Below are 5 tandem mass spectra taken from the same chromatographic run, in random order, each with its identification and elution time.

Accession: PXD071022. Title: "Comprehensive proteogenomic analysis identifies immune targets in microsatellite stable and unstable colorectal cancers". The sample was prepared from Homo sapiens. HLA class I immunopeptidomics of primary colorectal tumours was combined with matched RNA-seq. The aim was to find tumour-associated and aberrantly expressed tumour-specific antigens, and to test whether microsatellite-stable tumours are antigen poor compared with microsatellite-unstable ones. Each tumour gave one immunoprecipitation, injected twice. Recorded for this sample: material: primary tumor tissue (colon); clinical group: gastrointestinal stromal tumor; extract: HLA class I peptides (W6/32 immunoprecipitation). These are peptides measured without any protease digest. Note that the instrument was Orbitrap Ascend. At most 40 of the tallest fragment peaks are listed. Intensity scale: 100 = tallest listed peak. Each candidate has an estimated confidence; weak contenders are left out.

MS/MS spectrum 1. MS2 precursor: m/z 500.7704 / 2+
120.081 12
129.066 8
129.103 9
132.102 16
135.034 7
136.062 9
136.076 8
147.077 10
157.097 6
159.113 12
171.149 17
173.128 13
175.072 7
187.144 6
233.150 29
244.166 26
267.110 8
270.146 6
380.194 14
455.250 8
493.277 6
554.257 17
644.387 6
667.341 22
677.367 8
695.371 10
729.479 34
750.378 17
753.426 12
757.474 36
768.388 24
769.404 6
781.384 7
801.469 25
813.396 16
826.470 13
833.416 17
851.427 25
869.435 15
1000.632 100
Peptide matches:
- SSIEHLTTL (99%)
Marked peaks: y2 at 233.150, b8-H2O at 851.427, b7 at 768.388, b6 at 667.341, b7-H2O at 750.378, b5 at 554.257, y1 at 132.102, b8 at 869.435, int IEH at 380.194, y7 at 826.470, a2 at 147.077, y6-H2O at 695.371, b2 at 175.072, int IEHL at 493.277, b3-H2O at 270.146
RT (min): 66.7

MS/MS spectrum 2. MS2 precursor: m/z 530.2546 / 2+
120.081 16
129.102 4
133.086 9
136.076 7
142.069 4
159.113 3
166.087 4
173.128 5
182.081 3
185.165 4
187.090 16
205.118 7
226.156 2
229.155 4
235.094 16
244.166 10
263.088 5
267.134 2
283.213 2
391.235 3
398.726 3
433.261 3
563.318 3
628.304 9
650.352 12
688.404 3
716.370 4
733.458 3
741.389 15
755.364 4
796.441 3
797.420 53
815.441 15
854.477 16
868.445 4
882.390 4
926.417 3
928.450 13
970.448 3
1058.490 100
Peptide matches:
- MMFSATFPK (99%)
Marked peaks: y7 at 797.420, a2 at 235.094, F immonium at 120.081, y6 at 650.352, y2 at 244.166, b2 at 263.088, y1-H2O at 129.102, y5 at 563.318, y3 at 391.235, y2-H2O at 226.156
RT (min): 84.0

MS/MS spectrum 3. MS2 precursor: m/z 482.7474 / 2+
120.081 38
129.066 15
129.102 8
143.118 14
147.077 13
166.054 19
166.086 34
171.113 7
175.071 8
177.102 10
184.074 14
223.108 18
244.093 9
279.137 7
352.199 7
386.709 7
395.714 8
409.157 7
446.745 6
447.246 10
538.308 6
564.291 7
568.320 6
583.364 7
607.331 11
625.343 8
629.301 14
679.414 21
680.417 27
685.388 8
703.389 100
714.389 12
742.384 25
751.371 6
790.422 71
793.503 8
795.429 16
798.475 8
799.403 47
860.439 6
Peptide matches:
- SSSPRNLGF (99%)
Marked peaks: y6 at 703.389, y7 at 790.422, b8 at 799.403, F immonium at 120.081, y1 at 166.086, b7 at 742.384, y2 at 223.108, int LG-CO at 143.118, b6 at 629.301, a2 at 147.077, a7 at 714.389, b3-H2O at 244.093, b2 at 175.071, y7^2 at 395.714, y7-H2O^2 at 386.709, int LG at 171.113, y6^2 at 352.199, int PRNLG at 538.308
RT (min): 53.1

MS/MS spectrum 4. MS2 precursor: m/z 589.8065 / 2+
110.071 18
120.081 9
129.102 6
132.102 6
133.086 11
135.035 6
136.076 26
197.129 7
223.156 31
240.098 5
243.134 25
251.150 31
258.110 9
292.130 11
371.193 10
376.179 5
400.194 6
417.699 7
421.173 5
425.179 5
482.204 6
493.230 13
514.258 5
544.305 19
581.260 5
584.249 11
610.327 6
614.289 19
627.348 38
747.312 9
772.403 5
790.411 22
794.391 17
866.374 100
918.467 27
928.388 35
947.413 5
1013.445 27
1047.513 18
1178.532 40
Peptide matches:
- KQQEIYQEL (99%)
Marked peaks: b5 at 627.348, b7 at 918.467, Y immonium at 136.076, y2-H2O at 243.134, b6 at 790.411, b8 at 1047.513, y6 at 794.391, y3-H2O at 371.193, y1 at 132.102, b5-NH3 at 610.327, b6-H2O at 772.403, b4 at 514.258, int YQE at 421.173
RT (min): 62.9

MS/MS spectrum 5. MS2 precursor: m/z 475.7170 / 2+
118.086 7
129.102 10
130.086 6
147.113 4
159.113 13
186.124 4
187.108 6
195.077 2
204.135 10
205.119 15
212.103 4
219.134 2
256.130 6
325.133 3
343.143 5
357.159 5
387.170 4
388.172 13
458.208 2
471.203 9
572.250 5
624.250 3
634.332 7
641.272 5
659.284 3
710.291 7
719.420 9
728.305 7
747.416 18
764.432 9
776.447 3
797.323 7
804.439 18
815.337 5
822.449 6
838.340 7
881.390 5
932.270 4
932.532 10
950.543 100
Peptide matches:
- NPMQTSSSV (99%)
Marked peaks: y2 at 205.119, b4 at 471.203, y1 at 118.086, b7-H2O at 728.305, y2-H2O at 187.108, int PMQ at 357.159, b8-H2O at 815.337, b5 at 572.250, b6-H2O at 641.272, b3 at 343.143, b2 at 212.103, b6 at 659.284, b3-H2O at 325.133, int PMQT at 458.208, b2-NH3 at 195.077
RT (min): 34.1